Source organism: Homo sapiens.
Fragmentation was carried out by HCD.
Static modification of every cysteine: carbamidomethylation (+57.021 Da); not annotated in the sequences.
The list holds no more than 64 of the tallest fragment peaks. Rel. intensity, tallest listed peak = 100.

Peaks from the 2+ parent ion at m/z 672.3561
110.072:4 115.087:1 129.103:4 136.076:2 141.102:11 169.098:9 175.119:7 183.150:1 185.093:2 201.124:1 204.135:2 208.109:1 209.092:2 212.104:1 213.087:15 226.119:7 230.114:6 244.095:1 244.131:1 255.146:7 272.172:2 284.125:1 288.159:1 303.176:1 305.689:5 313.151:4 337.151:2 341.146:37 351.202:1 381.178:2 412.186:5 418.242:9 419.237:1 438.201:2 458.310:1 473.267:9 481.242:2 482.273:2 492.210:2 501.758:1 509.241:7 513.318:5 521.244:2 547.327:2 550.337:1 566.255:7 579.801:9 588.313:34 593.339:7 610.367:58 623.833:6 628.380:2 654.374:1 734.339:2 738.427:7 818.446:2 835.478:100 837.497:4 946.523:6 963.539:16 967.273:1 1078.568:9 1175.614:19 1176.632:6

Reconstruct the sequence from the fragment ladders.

The precursor ion at m/z 672.3561 carries charge 2+, so its neutral mass is 1342.698 Da.

y series, read from the C-terminus, starting from water plus a proton (19.018):
y1 175.119: +156.101 = R
y2 303.176: +128.057 = Q
y4 513.318: +210.142 = tentatively L/I + P, order unknown
y5 610.367: +97.049 = P
y6 738.427: +128.060 = Q
y7 835.478: +97.051 = P
y8 963.539: +128.061 = Q
y9 1078.568: +115.029 = D
y10 1175.614: +97.046 = P
Last y ion to MH+: 168.09 = tentatively A + P, order unknown

For the b series, read from the N-terminus and start from a proton (1.007):
b2 169.098: +168.091 = tentatively A + P, order unknown
b4 381.178: +212.080 = tentatively D + P, order unknown
b5 509.241: +128.063 = Q
b7 734.339: +225.098 = tentatively P + Q, order unknown

That gives <gap 168.091>PDQPQP<gap 210.142>QR; these steps do not settle the rest.

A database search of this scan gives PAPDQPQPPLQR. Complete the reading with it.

168.091: PA, 168.090 by calculation
210.142: PL, 210.137 by calculation
The peptide's calculated mass is 1342.699 Da.

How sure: confident, 99%
What each peak is: 141.102: a2 | 169.098: b2 | 175.119: y1 | 185.093: internal-PD-CO | 213.087: internal-PD | 226.119: internal-QP | 244.095: internal-DQ | 284.125: internal-APD | 303.176: y2 | 341.146: internal-PDQ | 381.178: b4 | 412.186: internal-APDQ | 418.242: y7++ | 438.201: internal-PDQP | 481.242: a5 | 482.273: y8++ | 492.210: b5-NH3 | 509.241: b5 | 513.318: y4 | 566.255: internal-PDQPQ | 579.801: y10-NH3++ | 588.313: y10++ | 593.339: y5-NH3 | 610.367: y5 | 623.833: y11++ | 734.339: b7 | 738.427: y6 | 818.446: y7-NH3 | 835.478: y7 | 946.523: y8-NH3 | 963.539: y8 | 1078.568: y9 | 1175.614: y10